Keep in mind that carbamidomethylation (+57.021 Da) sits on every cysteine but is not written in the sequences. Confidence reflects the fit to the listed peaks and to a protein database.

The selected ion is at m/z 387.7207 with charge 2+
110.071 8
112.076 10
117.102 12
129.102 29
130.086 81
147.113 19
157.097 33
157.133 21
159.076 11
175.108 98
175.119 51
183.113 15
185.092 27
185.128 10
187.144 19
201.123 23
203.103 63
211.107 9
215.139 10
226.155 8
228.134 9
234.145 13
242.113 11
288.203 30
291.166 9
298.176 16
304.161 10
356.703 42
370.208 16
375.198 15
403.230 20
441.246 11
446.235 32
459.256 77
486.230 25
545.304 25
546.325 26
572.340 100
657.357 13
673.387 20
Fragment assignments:
147.113	y1+ +K
234.145	y2+ +S
291.166	y3+ +G
459.256	y5+ +AP
572.340	y6+ +L
673.387	y7+ +T
203.103	b2+ +TT
129.102	y1-H2O+
130.086	y1-NH3+
370.208	y4-H2O+
441.246	y5-H2O+
185.092	b2-H2O+
298.176	b3-H2O+
175.108	a2+
157.133	int LA-CO
185.128	int LA
187.144	int TL-CO
215.139	int TL
242.113	int PGS
Peptide matches: {"TTLAPGSK": "firm"}
Modifications: none
Elemental formula: C33H59N9O12
Precursor error: -1.9 ppm
Share of listed intensity explained: 60%
Bonds covered: 6 of 7
Precursor neutral mass: 773.427 Da
Stretches of unproven order: A4-P5

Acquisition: For digestion, trypsin was used. Spectra from Orbitrap Exploris 480, fragmentation method HCD.